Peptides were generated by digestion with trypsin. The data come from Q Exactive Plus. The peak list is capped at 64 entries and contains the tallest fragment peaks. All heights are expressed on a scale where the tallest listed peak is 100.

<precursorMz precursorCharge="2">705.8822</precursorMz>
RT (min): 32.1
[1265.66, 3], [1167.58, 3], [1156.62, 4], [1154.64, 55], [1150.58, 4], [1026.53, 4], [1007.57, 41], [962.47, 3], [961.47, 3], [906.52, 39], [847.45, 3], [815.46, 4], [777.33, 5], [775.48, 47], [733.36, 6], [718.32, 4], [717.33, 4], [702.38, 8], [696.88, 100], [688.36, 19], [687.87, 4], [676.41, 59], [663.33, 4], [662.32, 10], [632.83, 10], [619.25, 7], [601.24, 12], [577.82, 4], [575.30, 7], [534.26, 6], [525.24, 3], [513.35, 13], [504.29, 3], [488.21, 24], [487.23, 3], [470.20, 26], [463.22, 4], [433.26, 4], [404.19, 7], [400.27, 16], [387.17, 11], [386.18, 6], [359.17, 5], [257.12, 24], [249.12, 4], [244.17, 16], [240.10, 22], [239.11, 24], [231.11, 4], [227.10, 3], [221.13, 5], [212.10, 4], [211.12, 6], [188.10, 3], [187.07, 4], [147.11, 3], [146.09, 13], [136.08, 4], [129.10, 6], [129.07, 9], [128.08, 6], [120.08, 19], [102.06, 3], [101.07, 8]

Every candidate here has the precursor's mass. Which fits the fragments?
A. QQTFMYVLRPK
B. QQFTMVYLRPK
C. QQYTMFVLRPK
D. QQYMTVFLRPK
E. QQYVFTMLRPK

Option: B; peptide: QQFTMVYLRPK. Matches among the b and y ions: 11 for A, 14 for B, 9 for C, 9 for D and 9 for E.

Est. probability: 99%
Fragment annotation:
* 147.11 = y1+
* 244.17 = y2+
* 400.27 = y3+
* 513.35 = y4+
* 676.41 = y5+
* 775.48 = y6+
* 906.52 = y7+
* 1007.57 = y8+
* 504.29 = y8++
* 1154.64 = y9+
* 577.82 = y9++
* 257.12 = b2+
* 404.19 = b3+
* 632.83 = b10++
* 129.10 = y1-H2O+
* 1265.66 = y10-NH3+
* 239.11 = b2-H2O+
* 240.10 = b2-NH3+
* 386.18 = b3-H2O+
* 387.17 = b3-NH3+
* 487.23 = b4-H2O+
* 488.21 = b4-NH3+
* 619.25 = b5-NH3+
* 717.33 = b6-H2O+
* 718.32 = b6-NH3+
* 1150.58 = b9-NH3+
* 575.30 = b9-H2O++
* 101.07 = a1+
* 696.88 = precursor-H2O++
* 221.13 = internal-FT-CO
* 231.11 = internal-FT-H2O
* 249.12 = internal-FT
* 433.26 = internal-YLR
* 120.08 = imm(F)
* 136.08 = imm(Y)